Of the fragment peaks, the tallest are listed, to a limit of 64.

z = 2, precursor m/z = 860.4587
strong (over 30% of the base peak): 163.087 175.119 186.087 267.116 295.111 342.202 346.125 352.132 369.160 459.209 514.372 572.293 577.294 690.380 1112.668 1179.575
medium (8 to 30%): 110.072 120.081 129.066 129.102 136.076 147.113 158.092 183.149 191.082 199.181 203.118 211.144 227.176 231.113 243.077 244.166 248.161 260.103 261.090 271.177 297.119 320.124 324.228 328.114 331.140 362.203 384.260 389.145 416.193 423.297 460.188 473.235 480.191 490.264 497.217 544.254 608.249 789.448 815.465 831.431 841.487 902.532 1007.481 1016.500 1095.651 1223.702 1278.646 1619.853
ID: M[+15.9949]FGQQPILVLSQNTK - very high, 99%
Modified residues: oxidation on M1
Theoretical neutral mass: 1718.9025 Da
Precursor error: +0.2 ppm
Explained intensity: 42%
Bonds covered: 12 of 14
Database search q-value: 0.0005
Source protein: T-complex protein 1 subunit gamma (LOC118274007, A0A2H1VVJ7)
Position in protein: 1-15
Species: Spodoptera frugiperda
Residues whose order the peaks leave open: M1-F2, P6-I7
Peak assignments:
ion	m/z
y1 +K	147.113
y2 +T	248.161
y3 +N	362.203
y4 +Q	490.264
y5 +S	577.294
y6 +L	690.380
y7 +V	789.448
y8 +L	902.532
y10 +PI	1112.668
b2 +M[+15.9949]F	295.111
b3 +G	352.132
b4 +Q	480.191
b5 +Q	608.249
y1-H2O	129.102
y4-NH3	473.235
y10-NH3	1095.651
y11-NH3	1223.702
b2-CH4SO	231.113
b4-CH4SO	416.193
b5-CH4SO	544.254
a2	267.116
int(PIL)	324.228
int(PILV)	423.297
F immonium	120.081

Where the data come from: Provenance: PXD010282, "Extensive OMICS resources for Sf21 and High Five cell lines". Organisms in this study: Spodoptera frugiperda and Trichoplusia ni. Sample details: strain: Sf21; material: cells; extract: tryptic peptides, high pH reversed-phase prefractionated; method: MaxQuant Andromeda peak list, HCD FTMS. Digested with trypsin. Multiply charged fragments may be listed at their singly charged m/z, since the data were charge-deconvoluted.